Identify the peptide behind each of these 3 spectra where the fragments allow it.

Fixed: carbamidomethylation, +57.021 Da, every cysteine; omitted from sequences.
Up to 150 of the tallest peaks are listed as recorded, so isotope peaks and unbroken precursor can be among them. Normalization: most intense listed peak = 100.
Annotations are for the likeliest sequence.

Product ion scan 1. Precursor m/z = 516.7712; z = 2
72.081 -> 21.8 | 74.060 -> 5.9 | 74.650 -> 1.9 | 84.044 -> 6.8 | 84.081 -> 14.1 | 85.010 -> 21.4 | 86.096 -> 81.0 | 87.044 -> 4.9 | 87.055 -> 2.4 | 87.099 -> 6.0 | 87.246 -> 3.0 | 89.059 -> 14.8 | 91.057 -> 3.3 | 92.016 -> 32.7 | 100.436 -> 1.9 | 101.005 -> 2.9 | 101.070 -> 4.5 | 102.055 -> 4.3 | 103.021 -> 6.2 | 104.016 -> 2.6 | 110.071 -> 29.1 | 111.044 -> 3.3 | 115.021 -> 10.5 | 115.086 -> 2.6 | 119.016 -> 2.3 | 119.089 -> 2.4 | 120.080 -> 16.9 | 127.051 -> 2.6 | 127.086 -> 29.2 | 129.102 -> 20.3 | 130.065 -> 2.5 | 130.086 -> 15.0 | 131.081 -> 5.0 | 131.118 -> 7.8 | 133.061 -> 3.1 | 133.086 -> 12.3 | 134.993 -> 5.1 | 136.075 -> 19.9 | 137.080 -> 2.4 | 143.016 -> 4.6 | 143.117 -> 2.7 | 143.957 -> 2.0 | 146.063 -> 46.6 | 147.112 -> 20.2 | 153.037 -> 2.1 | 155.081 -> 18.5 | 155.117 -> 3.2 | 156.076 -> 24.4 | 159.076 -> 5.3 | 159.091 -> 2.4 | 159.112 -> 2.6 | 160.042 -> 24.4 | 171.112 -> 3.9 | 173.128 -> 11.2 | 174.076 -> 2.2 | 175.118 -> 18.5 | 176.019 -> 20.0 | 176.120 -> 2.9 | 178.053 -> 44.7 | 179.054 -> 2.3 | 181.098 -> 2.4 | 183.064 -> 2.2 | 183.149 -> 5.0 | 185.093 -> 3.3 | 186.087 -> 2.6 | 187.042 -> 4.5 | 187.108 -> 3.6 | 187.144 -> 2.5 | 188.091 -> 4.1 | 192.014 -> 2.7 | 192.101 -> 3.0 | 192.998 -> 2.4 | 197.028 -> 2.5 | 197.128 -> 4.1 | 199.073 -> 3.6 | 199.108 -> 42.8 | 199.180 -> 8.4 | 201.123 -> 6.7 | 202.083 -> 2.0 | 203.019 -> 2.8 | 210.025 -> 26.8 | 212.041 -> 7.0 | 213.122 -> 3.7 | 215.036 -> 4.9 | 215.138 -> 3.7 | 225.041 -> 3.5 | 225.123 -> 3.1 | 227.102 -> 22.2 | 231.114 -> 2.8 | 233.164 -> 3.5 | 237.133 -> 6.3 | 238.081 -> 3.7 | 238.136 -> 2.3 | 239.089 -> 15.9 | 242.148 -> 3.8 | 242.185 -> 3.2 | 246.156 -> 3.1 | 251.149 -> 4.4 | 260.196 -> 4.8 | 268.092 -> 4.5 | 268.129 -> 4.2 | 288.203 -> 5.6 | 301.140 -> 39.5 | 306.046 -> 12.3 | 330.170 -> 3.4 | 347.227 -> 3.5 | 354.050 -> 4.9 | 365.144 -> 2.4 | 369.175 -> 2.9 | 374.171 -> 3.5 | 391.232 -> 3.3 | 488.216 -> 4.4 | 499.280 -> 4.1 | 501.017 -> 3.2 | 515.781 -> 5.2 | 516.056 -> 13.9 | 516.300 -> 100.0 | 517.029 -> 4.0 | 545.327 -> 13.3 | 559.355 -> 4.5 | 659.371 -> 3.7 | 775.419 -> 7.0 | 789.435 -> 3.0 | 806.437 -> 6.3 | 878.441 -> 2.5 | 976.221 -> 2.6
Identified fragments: 147.112 -> y1 +K; 260.196 -> y2 +I; 347.227 -> y3 +S; 545.327 -> y5 +PT; 659.371 -> y6 +N; 806.437 -> y7 +F; 227.102 -> b2 +PE; 374.171 -> b3 +F; 488.216 -> b4 +N; 129.102 -> y1-H2O; 130.086 -> y1-NH3; 242.185 -> y2-H2O; 199.108 -> a2; 74.060 -> imm. T; 84.044 -> imm. E-H2O; 84.081 -> imm. K-NH3; 86.096 -> imm. L/I; 87.055 -> imm. N; 102.055 -> imm. E; 120.080 -> imm. F; 87.099 -> imm. L/I iso1
Plausible peptides:
1. PEFNPTSIK (0.75)
Neutral mass: 1031.528 Da

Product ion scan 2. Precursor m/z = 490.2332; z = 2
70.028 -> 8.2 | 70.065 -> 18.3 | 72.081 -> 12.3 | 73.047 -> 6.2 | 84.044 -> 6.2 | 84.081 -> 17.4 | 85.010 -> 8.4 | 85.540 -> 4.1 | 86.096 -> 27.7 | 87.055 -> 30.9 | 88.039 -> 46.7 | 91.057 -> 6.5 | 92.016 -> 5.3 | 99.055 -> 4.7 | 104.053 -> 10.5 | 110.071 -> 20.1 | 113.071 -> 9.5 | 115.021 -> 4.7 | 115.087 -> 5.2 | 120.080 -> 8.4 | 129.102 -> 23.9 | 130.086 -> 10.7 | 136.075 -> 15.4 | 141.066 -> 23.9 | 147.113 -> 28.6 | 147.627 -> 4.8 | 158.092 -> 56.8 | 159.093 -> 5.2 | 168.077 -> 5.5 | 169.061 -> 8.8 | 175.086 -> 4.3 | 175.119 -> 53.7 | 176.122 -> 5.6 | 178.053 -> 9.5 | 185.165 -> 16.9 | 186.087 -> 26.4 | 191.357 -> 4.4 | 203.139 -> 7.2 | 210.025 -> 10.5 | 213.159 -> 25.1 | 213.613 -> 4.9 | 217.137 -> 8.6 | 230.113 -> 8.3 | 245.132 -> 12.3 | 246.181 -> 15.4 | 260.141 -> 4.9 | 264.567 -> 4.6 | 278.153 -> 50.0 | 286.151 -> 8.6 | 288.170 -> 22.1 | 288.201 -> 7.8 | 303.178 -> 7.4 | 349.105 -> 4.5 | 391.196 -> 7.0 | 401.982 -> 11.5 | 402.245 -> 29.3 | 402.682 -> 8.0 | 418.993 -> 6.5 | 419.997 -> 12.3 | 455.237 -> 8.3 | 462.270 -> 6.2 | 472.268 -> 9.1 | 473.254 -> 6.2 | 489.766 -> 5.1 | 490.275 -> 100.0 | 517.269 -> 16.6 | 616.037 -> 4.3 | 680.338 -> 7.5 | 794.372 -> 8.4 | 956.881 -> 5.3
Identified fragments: 175.119 -> y1 +R; 303.178 -> y2 +Q; 402.245 -> y3 +V; 517.269 -> y4 +D; 680.338 -> y5 +Y; 794.372 -> y6 +N; 186.087 -> b2 +NA; 286.151 -> y2-NH3; 168.077 -> b2-H2O; 169.061 -> b2-NH3; 87.055 -> a1; 158.092 -> a2; 72.081 -> imm. V; 84.044 -> imm. Q-NH3; 88.039 -> imm. D; 136.075 -> imm. Y; 176.122 -> y1 iso1
Plausible peptides:
1. NANYDVQR (0.99)
Theoretical neutral mass: 978.4519 Da | Mass error: -0.1 ppm | Source protein: LRP chaperone MESD (Mesd, Q9ERE7) | Species: Mus musculus | Neutral mass: 978.452 Da | Stretches of unproven order: N1-A2

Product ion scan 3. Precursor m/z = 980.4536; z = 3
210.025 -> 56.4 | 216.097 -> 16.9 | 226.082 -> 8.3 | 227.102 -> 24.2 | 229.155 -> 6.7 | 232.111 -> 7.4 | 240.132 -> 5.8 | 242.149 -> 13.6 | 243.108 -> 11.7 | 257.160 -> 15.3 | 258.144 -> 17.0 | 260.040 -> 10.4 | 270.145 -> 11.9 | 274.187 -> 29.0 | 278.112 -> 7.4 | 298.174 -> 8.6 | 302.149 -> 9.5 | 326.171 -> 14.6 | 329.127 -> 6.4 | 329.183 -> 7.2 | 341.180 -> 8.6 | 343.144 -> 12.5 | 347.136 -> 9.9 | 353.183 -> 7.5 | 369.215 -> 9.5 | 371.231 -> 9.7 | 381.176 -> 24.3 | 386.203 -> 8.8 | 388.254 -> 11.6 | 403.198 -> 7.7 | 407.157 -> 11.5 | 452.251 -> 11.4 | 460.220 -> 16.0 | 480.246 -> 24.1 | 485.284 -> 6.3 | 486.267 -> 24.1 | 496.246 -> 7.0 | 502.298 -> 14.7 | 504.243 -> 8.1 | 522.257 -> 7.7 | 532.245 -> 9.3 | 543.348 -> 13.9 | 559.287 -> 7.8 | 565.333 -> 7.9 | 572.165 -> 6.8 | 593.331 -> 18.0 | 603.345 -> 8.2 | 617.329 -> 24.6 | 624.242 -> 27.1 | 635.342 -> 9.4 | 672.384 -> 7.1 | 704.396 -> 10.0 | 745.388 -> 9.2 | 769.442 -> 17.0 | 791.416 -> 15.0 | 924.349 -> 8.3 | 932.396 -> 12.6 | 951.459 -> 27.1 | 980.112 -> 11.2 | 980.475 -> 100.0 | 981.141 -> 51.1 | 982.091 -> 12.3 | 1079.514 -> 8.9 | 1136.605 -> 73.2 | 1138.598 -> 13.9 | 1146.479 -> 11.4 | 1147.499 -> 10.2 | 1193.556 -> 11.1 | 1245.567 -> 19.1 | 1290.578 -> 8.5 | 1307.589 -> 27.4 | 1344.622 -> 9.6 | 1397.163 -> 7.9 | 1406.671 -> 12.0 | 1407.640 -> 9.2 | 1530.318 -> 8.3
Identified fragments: 388.254 -> y3 +LQK; 502.298 -> y4 +N; 603.345 -> y5 +T; 704.396 -> y6 +T; 791.416 -> y7 +S; 951.459 -> y8 +C; 1079.514 -> y9 +Q; 1193.556 -> y10 +N; 1307.589 -> y11 +N; 1406.671 -> y12 +V; 347.136 -> b3 +MSQ; 624.242 -> b5 +NY; 257.160 -> y2-H2O; 258.144 -> y2-NH3; 371.231 -> y3-NH3; 1290.578 -> y11-NH3; 329.127 -> b3-H2O; 924.349 -> b8-NH3; 326.171 -> internal PEV; 329.183 -> internal TNL; 353.183 -> internal TPGP; 381.176 -> internal PGPE; 480.246 -> internal PGPEV; 593.331 -> internal PGPEVI
Plausible peptides:
1. MSQNYSETPGPEVIVNNQCSTTNLQK (0.90)
Theoretical neutral mass: 2938.3437 Da | Mass error: -1.6 ppm | Source protein: A-kinase anchor protein 4 (Akap4, Q60662) | Species: Mus musculus | Neutral mass: 2938.339 Da | Stretches of unproven order: M1-Q3, N4-Y5, S6-I14, L24-K26

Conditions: Sample organism: Mus musculus. The protease here was trypsin. MS/MS acquired on Q Exactive HF. Where isotope peaks gave a fragment's charge, it was converted to its singly charged m/z.